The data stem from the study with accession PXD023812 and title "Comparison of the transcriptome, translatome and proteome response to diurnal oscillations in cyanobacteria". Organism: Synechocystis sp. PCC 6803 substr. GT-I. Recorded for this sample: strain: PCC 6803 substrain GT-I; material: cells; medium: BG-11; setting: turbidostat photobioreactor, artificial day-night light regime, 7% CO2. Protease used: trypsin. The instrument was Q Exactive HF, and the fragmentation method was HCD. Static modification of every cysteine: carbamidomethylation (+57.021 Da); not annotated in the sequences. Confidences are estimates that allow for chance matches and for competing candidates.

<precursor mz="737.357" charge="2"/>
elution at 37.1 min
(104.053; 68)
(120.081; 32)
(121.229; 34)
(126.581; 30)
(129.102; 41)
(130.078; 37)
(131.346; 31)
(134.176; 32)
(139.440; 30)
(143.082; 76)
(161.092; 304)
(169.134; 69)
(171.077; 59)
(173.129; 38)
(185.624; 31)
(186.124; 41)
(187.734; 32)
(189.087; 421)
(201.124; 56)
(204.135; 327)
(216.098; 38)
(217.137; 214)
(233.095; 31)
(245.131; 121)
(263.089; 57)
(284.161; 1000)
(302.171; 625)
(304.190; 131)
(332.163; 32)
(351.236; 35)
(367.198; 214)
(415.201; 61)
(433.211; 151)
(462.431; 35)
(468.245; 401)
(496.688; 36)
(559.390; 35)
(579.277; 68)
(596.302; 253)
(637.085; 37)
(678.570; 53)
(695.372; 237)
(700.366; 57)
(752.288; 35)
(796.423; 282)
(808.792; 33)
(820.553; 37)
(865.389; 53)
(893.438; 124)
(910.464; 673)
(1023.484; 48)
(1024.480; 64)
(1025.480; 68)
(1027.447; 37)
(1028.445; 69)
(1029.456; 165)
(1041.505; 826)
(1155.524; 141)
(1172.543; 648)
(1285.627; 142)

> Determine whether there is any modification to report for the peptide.
Negative.

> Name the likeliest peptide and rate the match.
TSIMMNTVQTYGK
Confidence: 0.99

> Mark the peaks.
- 104.053: immonium M
- 129.102: y1-H2O
- 161.092: a2
- 171.077: b2-H2O
- 173.129: int SI-CO
- 186.124: y2-H2O
- 189.087: b2
- 201.124: int SI
- 204.135: y2
- 216.098: int NT
- 217.137: int IM-CO
- 245.131: int IM
- 263.089: int MM
- 284.161: b3-H2O
- 302.171: b3
- 332.163: int SIM
- 367.198: y3
- 415.201: b4-H2O
- 433.211: b4
- 468.245: y4
- 579.277: y5-NH3
- 596.302: y5
- 695.372: y6
- 796.423: y7
- 893.438: y8-NH3
- 910.464: y8
- 1023.484: y9-H2O
- 1024.480: y9-NH3
- 1025.480: y9-NH3 iso1
- 1041.505: y9
- 1155.524: y10-NH3
- 1172.543: y10
- 1285.627: y11

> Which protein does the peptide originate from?
Slr0607 protein (slr0607, P74754), residues 2 to 14.

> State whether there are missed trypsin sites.
Zero missed sites.

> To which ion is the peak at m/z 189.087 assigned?
You are looking at b2 at m/z 189.087, which corresponds to the first 2 residues (TS), charge 1+.